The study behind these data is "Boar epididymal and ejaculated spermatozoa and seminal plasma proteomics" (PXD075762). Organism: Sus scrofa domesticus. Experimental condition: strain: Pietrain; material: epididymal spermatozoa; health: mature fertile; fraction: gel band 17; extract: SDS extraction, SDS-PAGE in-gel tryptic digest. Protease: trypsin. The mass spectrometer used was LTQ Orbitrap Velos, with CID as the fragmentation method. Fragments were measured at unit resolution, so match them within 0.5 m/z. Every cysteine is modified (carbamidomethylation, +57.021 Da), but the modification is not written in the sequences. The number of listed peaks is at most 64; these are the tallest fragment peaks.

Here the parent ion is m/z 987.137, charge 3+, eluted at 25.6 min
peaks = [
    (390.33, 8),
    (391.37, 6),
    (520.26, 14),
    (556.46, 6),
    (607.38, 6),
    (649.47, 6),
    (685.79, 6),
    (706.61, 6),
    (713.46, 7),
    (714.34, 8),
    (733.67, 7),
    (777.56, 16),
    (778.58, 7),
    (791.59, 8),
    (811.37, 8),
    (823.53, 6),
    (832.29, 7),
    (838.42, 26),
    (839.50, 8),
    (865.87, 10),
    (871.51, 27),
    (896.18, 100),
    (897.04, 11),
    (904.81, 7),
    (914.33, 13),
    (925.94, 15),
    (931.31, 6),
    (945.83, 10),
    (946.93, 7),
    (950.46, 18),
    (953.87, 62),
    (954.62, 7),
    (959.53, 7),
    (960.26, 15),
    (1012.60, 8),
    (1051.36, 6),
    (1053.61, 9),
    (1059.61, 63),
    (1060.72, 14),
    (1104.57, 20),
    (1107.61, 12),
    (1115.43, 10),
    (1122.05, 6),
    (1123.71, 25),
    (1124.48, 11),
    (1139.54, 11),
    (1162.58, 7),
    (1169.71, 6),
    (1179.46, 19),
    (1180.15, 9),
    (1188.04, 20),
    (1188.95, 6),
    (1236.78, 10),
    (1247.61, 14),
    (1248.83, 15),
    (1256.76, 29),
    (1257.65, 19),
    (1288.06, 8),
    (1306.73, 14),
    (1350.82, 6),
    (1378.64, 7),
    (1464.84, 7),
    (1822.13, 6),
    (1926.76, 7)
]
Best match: TM(+15.99)VVHEKPDDLGRGGNEESTKTGNAGSR at M+1, 85% / something unlisted, 15%
Molecular formula: C118H196N40O47S | Calculated monoisotopic mass: 2957.3897 Da | Matched intensity: 50% | Bond coverage: 13 of 27 | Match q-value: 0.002 | Source protein: Superoxide dismutase [Cu-Zn] (SOD1, P04178) | Protein's organism: Sus scrofa | Precursor neutral mass: 2958.389 Da (M+1 peak)
Explained peaks: y4 = 390.33, y11 = 1107.61, y12 = 1236.78, y13 = 1350.82, y15 = 1464.84, y16^2+ = 811.37, y18^2+ = 896.18, y19^2+ = 953.87, y21^2+ = 1059.61, y22^2+ = 1123.71, y23^2+ = 1188.04, y24^2+ = 1256.76, y24^3+ = 838.42, y25^3+ = 871.51, b6 = 713.46, b9 = 1053.61, y24-H2O^2+ = 1247.61, b7-H2O = 823.53